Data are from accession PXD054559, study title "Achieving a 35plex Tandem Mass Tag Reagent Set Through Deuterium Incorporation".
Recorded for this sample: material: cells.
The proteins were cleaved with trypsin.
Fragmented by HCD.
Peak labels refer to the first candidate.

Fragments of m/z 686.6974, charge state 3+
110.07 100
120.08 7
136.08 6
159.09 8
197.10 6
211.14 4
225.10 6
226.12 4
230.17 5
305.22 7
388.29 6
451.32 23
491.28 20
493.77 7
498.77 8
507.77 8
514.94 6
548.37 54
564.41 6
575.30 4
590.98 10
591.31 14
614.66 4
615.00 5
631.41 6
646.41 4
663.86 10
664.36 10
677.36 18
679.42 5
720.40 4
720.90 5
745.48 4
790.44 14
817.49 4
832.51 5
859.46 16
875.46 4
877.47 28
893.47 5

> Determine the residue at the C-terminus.
K, that is, lysine.

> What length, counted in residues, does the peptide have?
It has 11 residues.

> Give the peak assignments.
y1 at 451.32, y2 at 548.37, y6++ at 591.31, b2 at 491.28, b3 at 677.36, b4 at 790.44, b5 at 877.47, b6++ at 507.77, y3-CH4SO at 631.41, y4-CH4SO at 817.49, b5-H2O at 859.46, b6-H2O++ at 498.77, internal SH-CO at 197.10, internal SH at 225.10, Imm-H at 110.07, Imm-Y at 136.08, Imm-W at 159.09, cleaved tag at 305.22

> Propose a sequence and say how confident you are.
[+304.2071]-ADWLSHYWM[+15.9949]PK[+304.2071]
Confidence in the match: 0.95
Next best: none found

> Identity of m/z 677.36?
The ion b3 gives the peak at m/z 677.36; it corresponds to the first 3 residues (ADW), charge 1+.

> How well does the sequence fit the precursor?
The computed m/z is 686.6969; the error is therefore +0.7 ppm.